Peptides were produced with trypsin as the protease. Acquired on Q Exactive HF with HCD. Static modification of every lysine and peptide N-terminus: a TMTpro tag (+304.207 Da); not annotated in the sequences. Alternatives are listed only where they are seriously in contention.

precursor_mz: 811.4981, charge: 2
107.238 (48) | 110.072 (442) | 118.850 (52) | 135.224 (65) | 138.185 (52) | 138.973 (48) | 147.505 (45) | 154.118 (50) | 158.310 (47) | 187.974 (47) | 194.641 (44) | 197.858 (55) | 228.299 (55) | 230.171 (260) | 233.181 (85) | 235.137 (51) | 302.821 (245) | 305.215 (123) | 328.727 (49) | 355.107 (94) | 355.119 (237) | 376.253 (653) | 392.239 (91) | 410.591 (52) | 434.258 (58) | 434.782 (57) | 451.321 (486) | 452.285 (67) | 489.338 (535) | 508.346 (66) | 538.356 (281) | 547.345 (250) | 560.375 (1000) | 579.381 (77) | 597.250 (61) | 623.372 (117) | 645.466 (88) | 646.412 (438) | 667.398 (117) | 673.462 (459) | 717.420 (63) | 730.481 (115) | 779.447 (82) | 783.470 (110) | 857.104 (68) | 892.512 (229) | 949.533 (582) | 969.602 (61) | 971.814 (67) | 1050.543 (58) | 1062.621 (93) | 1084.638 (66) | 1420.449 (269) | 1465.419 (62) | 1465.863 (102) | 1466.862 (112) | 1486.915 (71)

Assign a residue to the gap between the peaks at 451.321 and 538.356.
The residue mass of serine (S) is 87.032, which matches the gap of 87.035.

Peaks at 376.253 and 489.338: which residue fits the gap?
The gap is 113.085, which matches leucine or isoleucine (L/I), residue mass 113.084.

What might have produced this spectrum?
#1 ALAIGPQESK | secure

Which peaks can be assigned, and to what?
451.321: y(1) +K, 538.356: y(2) +S, 667.398: y(3) +E, 892.512: y(5) +PQ, 949.533: y(6) +G, 1062.621: y(7) +I, 376.253: b(1) +A, 489.338: b(2) +L, 560.375: b(3) +A, 673.462: b(4) +I, 730.481: b(5) +G, 1084.638: b(8) +PQE, 645.466: a(4), 305.215: cleaved tag

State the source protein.
Rab11 family-interacting protein 5 (Rab11fip5, Q6ZQ33), residues 957 to 966.

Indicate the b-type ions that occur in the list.
b1, b2, b3, b4, b5 and b8.

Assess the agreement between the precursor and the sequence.
Computed m/z 811.4921, giving +7.4 ppm error.